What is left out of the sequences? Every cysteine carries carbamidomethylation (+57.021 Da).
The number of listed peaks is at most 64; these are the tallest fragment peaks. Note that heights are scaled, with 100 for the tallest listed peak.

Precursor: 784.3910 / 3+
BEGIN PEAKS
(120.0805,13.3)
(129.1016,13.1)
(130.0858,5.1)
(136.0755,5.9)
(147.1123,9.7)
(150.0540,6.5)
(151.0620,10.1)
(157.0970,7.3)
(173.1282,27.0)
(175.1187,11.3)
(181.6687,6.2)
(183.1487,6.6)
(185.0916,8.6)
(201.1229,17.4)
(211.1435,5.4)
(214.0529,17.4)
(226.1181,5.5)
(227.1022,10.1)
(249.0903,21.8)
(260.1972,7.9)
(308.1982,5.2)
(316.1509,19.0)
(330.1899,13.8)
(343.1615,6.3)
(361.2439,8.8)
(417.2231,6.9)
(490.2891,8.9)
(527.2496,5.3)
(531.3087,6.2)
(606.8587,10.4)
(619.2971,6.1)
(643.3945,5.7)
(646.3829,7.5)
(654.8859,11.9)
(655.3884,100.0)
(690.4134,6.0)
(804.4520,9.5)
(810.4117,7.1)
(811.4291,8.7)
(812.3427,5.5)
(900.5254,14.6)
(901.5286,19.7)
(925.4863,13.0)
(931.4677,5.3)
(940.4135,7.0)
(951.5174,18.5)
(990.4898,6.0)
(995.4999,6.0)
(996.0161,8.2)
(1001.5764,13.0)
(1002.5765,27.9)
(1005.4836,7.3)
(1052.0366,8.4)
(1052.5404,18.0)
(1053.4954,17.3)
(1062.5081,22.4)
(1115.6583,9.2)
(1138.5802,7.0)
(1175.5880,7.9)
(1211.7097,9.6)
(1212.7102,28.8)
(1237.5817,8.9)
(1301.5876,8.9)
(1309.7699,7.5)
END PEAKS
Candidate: TM[Oxidation]IQARPEDAGDVFNTVETIK - 99%
Modifications: oxidation on M2
Monoisotopic mass: 2350.1475 Da
Bonds covered: 11 of 20
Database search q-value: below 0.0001
Organism: Mycobacterium tuberculosis
Measured neutral mass: 2350.151 Da
Stretches of unproven order: T1-M2, A5-D12, T16-V17
Marked peaks:
  249.09 b2
  951.52 y8
  1052.54 y19^2 isotope
  120.08 imm F
  129.10 y1-H2O
  147.11 y1
  804.45 y7
  490.29 y4
  1301.59 b12
  1237.58 b12-CH4SO
  361.24 y3
  185.09 b2-CH4SO
  1052.04 y19^2
  260.20 y2
  690.41 y6
  995.50 y18^2
  931.47 y17^2
  130.09 y1-NH3
Further peaks fit a co-eluting peptide: AGEPPLTGSLLIGGAGR (2+), giving y1 175.12, y5 417.22, y7 643.39, y10 900.53, y11 1001.58, y13 1211.71

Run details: Sample species: Mycobacterium tuberculosis H37Rv. Protein digestion was performed with trypsin. Acquisition instrument: Orbitrap Eclipse.